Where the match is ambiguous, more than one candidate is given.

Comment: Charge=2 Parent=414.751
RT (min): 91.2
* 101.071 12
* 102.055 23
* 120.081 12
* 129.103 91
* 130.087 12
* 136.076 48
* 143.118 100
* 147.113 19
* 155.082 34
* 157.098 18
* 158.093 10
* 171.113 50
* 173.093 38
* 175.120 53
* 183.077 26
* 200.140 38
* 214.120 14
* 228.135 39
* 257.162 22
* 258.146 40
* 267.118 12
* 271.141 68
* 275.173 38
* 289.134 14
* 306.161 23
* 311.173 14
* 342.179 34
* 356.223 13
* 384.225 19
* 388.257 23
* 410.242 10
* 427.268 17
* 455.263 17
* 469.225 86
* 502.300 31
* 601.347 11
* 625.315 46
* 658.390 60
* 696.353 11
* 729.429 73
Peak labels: y1 at 147.113, y2 at 275.173, y3 at 388.257, y4 at 502.300, y6 at 658.390, y7 at 729.429, b2 at 171.113, b3 at 228.135, y1-H2O at 129.103, y1-NH3 at 130.087, y2-H2O at 257.162, y2-NH3 at 258.146, a2 at 143.118, a3 at 200.140, internal-GVN at 271.141, internal-AGVN at 342.179, internal-GVNI at 384.225, internal-VNIQ at 455.263, immonium Q at 101.071
Suggested sequence: VAGVNIQK
Posterior probability: 99%
Mods: none
Formula: C36H65N11O11
Calculated mass: 827.4865 Da
Share of listed intensity explained: 60%
Cleavages seen: 7 of 7
Precursor neutral mass: 827.487 Da

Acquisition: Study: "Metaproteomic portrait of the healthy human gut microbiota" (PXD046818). Experimental condition: organism: human gut metagenome; material: feces; clinical group: healthy. Enzyme used for proteolysis: trypsin. MS instrument: orbitrap | fragmentation: HCD.